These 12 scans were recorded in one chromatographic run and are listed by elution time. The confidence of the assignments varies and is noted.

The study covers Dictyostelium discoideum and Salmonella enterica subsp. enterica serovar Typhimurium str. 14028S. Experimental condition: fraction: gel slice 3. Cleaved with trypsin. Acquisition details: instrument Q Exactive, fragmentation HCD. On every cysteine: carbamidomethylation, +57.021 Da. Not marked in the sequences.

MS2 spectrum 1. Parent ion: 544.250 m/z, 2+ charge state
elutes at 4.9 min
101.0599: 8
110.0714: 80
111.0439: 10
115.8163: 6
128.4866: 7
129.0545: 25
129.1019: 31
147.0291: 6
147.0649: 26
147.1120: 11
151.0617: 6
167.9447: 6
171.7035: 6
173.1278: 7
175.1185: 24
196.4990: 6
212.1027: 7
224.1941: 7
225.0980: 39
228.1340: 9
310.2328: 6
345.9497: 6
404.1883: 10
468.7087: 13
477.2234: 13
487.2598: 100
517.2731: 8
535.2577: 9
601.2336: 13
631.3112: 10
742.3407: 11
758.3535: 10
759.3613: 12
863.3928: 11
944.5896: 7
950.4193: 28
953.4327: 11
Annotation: 175.1185 is y1 +R, 487.2598 is y4 +PSQ, 863.3928 is y7 +NFD, 950.4193 is y8 +S, 225.0980 is b2 +HS, 601.2336 is b5 +NFD, 110.0714 is H immonium
Rank 1: HSNFDPSQR
P(correct): 70%

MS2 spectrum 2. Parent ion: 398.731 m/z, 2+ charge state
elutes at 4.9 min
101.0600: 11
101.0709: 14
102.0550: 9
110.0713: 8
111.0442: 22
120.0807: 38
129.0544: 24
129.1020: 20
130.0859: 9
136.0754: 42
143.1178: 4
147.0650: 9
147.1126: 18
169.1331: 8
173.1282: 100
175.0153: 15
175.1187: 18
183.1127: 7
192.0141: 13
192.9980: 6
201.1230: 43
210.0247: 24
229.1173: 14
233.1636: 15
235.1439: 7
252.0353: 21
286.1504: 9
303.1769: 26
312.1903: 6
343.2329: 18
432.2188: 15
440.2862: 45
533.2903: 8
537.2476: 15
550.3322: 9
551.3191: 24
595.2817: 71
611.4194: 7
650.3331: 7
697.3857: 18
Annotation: 147.1126 is y1 +K, 343.2329 is y3 +PV, 440.2862 is y4 +P, 697.3857 is y6 +EQ, 229.1173 is b2 +VE, 129.1020 is y1-H2O, 130.0859 is y1-NH3, 551.3191 is y5-NH3, 201.1230 is a2, 101.0709 is Q immonium, 102.0550 is E immonium
Rank 1: VEQPPVK
P(correct): 90%
Elemental formula: C36H61N9O11 | Theoretical neutral mass: 795.4491 Da | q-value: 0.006 | Taxon: Dictyostelium discoideum

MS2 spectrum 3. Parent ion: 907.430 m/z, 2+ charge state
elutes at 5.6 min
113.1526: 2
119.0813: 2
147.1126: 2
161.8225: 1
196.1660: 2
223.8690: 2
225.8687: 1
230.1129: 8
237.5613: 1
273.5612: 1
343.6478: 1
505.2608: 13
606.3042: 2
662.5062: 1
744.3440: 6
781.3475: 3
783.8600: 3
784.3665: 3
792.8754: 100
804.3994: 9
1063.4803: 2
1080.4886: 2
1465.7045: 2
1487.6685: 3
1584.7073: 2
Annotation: 147.1126 is y1 +K, 505.2608 is y5, 606.3042 is y6 +T, 804.3994 is y8 +PT, 1487.6685 is y14, 744.3440 is y14++, 792.8754 is y15++ +P, 230.1129 is b2 +TQ, 783.8600 is y15-H2O++, 784.3665 is y15-NH3++
Rank 1: TQPPQSNEQPTTPSSSK
P(correct): 90%
Elemental formula: C74H120N22O31 | Theoretical neutral mass: 1812.8490 Da | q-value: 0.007 | Taxon: Dictyostelium discoideum

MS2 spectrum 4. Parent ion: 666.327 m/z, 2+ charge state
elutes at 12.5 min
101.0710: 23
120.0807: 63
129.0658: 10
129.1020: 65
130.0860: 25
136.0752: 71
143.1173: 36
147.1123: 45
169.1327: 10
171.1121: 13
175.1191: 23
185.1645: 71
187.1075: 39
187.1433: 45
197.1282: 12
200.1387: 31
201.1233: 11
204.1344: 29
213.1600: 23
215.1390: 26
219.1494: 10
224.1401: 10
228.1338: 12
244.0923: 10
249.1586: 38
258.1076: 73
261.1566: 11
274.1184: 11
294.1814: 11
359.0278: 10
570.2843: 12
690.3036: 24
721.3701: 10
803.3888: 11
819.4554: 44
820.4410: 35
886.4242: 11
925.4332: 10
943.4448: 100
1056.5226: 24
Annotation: 147.1123 is y1 +K, 294.1814 is y2 +F, 570.2843 is y4 +EF, 886.4242 is y7 +STQ, 943.4448 is y8 +G, 1056.5226 is y9 +I, 129.1020 is y1-H2O, 130.0860 is y1-NH3, 925.4332 is y8-H2O, 258.1076 is b3-H2O, 101.0710 is Q immonium, 120.0807 is F immonium
Rank 1: SSTIGSTQEFFK
P(correct): 98%
Elemental formula: C59H90N14O21 | Theoretical neutral mass: 1330.6405 Da | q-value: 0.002 | Taxon: Dictyostelium discoideum

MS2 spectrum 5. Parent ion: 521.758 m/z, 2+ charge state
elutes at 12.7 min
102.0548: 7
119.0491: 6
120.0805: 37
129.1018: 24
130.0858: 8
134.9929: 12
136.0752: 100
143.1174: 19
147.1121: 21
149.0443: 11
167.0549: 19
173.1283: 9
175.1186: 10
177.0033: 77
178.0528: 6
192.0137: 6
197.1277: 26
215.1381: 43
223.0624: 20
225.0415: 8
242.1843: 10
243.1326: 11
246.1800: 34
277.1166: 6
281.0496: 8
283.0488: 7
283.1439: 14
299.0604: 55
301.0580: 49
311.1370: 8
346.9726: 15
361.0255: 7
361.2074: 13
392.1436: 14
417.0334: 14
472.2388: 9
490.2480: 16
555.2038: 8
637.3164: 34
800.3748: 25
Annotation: 147.1121 is y1 +K, 246.1800 is y2 +V, 361.2074 is y3 +D, 490.2480 is y4 +E, 637.3164 is y5 +F, 800.3748 is y6 +Y, 243.1326 is b2 +EL, 129.1018 is y1-H2O, 130.0858 is y1-NH3, 472.2388 is y4-H2O, 102.0548 is a1, 215.1381 is a2, 277.1166 is int(FE), 283.1439 is int(YF-CO), 311.1370 is int(YF), 392.1436 is int(FED), 555.2038 is int(YFED), 120.0805 is F immonium, 136.0752 is Y immonium
Rank 1: ELYFEDVK
P(correct): 98%
Elemental formula: C49H71N9O16 | Theoretical neutral mass: 1041.5019 Da | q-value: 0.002 | Taxon: Dictyostelium discoideum

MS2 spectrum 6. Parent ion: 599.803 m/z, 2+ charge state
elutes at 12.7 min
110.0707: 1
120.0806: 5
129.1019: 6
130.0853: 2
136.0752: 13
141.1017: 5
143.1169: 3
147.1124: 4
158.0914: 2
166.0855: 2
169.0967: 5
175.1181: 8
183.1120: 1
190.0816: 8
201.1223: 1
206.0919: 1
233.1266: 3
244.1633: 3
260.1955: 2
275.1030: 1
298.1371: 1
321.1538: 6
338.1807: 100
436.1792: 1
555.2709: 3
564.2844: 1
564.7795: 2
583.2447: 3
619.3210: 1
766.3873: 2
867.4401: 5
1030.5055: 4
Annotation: 147.1124 is y1 +K, 260.1955 is y2 +L, 619.3210 is y5 +TEE, 766.3873 is y6 +F, 867.4401 is y7 +T, 1030.5055 is y8 +Y, 564.2844 is y9++ +P, 169.0967 is b2 +AP, 129.1019 is y1-H2O, 130.0853 is y1-NH3, 555.2709 is y9-H2O++, 141.1017 is a2, 120.0806 is F immonium, 136.0752 is Y immonium
Rank 1: APYTFTEELK
P(correct): 99%
Elemental formula: C56H83N11O18 | Theoretical neutral mass: 1197.5918 Da | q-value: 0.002 | Taxon: Dictyostelium discoideum

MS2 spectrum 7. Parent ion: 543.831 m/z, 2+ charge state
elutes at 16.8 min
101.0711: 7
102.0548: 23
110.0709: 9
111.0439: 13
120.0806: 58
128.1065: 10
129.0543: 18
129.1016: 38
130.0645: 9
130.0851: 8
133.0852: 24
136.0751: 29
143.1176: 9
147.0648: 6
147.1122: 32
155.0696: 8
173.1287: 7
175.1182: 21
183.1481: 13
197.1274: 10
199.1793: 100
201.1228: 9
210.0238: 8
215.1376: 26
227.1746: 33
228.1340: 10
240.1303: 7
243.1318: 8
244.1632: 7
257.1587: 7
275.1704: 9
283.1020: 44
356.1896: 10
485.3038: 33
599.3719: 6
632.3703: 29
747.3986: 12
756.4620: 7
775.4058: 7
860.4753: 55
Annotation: 147.1122 is y1 +K, 275.1704 is y2 +Q, 485.3038 is y4 +PI, 632.3703 is y5 +F, 747.3986 is y6 +D, 860.4753 is y7 +L, 227.1746 is b2 +II, 129.1016 is y1-H2O, 130.0851 is y1-NH3, 257.1587 is y2-H2O, 199.1793 is a2, 101.0711 is Q immonium, 120.0806 is F immonium
Rank 1: IILDFPIQK
P(correct): 98%
Elemental formula: C53H87N11O13 | Theoretical neutral mass: 1085.6485 Da | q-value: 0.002 | Taxon: Dictyostelium discoideum

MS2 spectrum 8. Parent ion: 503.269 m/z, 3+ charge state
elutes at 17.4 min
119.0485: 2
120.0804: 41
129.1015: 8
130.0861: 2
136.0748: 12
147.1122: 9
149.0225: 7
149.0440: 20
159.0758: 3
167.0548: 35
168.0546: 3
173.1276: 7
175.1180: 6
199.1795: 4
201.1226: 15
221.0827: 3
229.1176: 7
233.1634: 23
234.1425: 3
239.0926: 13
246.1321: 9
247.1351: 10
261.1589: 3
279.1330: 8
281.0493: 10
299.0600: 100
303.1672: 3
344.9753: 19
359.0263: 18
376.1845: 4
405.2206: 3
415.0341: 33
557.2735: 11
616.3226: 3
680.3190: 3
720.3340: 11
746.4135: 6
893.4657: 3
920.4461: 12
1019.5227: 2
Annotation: 175.1180 is y1 +R, 557.2735 is y5, 720.3340 is y6 +Y, 920.4461 is y8 +SL, 1019.5227 is y9 +V, 261.1589 is b2 +LF, 376.1845 is b3 +D, 233.1634 is a2, 120.0804 is F immonium, 136.0748 is Y immonium
Rank 1: LFDIVSLYSSHAR
P(correct): 85%
Elemental formula: C69H106N18O20 | Theoretical neutral mass: 1506.7831 Da | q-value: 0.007 | Taxon: Dictyostelium discoideum

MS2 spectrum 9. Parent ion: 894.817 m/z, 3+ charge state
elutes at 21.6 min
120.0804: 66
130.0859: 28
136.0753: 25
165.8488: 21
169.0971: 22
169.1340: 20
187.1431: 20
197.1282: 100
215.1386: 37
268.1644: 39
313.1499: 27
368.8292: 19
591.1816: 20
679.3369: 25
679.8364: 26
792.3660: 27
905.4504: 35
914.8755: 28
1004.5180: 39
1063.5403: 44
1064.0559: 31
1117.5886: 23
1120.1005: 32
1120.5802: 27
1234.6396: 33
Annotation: 792.3660 is y7, 905.4504 is y8 +L, 1004.5180 is y9 +V, 1117.5886 is y10 +I, 1063.5403 is y20++, 1120.1005 is y21++ +L, 1234.6396 is y24++ +ASA, 215.1386 is b2 +IT, 130.0859 is y1-NH3, 197.1282 is b2-H2O, 268.1644 is b3-H2O, 187.1431 is a2
Rank 1: ITASALSTLVSHAQNAIVLTENEATK
P(correct): 90%
Elemental formula: C115H196N32O41 | Theoretical neutral mass: 2681.4236 Da | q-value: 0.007 | Taxon: Dictyostelium discoideum

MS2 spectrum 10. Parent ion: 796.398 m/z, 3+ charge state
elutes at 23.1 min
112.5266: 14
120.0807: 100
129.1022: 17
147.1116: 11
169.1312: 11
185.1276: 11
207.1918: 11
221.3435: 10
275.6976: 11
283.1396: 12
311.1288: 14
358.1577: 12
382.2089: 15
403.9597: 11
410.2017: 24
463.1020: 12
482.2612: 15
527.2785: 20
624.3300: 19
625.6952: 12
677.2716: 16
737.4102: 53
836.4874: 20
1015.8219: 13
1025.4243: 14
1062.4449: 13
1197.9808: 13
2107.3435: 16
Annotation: 147.1116 is y1 +K, 482.2612 is y4 +TYA, 737.4102 is y7 +IAA, 836.4874 is y8 +V, 527.2785 is b6, 624.3300 is b7 +P, 129.1022 is y1-H2O, 311.1288 is b4-H2O, 410.2017 is b5-H2O, 185.1276 is int(IA), 677.2716 is int(PTSFED), 120.0807 is F immonium
Rank 1: EAGAVVPTSFEDFSNVIAATYAK
P(correct): 90%
Elemental formula: C108H163N25O36 | Theoretical neutral mass: 2386.1693 Da | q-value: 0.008 | Taxon: Dictyostelium discoideum

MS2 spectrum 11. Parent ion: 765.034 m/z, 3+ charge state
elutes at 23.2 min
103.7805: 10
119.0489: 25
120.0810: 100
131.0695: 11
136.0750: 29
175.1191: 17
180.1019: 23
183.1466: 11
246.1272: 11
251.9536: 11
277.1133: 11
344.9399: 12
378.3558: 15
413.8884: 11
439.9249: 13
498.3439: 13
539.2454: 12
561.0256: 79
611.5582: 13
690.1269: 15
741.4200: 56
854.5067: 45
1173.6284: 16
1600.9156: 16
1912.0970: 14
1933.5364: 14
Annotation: -
Rank 1: unidentified

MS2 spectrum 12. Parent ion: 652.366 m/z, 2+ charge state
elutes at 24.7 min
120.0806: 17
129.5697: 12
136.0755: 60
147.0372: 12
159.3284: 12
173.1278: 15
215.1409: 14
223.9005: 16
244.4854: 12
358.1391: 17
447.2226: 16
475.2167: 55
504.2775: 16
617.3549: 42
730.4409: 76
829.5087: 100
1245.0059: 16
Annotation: 504.2775 is y4, 617.3549 is y5 +L, 730.4409 is y6 +L, 829.5087 is y7 +V, 475.2167 is b4, 358.1391 is b3-H2O, 447.2226 is a4, 136.0755 is Y immonium
Rank 1: (pyro)-QTYVVLLESLR
P(correct): 90%
Elemental formula: C60H98N14O18 | Theoretical neutral mass: 1302.7184 Da | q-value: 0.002 | Taxon: Dictyostelium discoideum